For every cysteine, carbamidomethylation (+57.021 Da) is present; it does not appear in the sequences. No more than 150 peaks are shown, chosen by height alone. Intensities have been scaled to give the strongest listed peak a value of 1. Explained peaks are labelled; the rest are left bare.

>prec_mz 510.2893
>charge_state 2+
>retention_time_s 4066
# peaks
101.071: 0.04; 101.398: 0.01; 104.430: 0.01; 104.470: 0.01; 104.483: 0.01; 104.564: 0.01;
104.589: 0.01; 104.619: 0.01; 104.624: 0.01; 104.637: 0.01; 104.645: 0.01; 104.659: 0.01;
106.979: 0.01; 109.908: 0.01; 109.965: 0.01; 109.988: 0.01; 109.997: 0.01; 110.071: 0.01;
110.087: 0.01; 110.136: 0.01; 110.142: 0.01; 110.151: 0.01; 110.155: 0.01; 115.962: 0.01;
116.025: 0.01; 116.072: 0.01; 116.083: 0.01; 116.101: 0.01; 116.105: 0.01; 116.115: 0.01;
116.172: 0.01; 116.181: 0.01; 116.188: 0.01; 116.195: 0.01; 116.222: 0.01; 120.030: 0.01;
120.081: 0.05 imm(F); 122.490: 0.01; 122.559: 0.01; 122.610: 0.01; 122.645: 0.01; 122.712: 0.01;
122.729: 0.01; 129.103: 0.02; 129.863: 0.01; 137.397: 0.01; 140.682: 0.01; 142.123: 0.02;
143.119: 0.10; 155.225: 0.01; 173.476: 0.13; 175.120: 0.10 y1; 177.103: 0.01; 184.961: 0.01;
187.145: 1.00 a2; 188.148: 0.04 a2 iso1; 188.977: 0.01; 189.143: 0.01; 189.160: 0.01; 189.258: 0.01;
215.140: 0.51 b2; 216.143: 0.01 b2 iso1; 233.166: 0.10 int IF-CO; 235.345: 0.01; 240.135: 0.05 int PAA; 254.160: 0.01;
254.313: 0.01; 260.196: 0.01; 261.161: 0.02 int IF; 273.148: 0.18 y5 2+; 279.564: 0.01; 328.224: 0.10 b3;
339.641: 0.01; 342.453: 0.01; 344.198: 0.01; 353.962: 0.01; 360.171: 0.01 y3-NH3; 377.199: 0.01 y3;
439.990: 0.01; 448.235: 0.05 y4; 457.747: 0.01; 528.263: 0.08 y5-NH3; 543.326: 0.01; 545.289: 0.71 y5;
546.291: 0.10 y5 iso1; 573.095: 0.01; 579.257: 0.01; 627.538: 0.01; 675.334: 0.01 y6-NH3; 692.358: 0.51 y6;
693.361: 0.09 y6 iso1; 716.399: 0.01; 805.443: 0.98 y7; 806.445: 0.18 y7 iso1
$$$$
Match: TIIFPAAMR
Probability correct: 99%
Modifications: none | Elemental formula: C47H78N12O11S | Precursor mass error: +0.7 ppm | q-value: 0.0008 | Source protein: Glutamine synthetase, type III (glnN, Q72CM5) | Residues the ladder does not order: T1-I2, A7-M8

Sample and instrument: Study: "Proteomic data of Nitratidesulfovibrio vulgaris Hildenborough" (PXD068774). Species of origin: Nitratidesulfovibrio vulgaris str. Hildenborough. Conditions of this sample: strain: Hildenborough DSM 644; material: whole cell pellet; treatment: no sulfamethoxazole; dose: 0 µM; medium: hydrogen, acetate, sulfate; time: day 31, late stationary phase; extract: tryptic digest of crude extract. The protease used was trypsin. MS/MS on Orbitrap Fusion, fragmentation by HCD.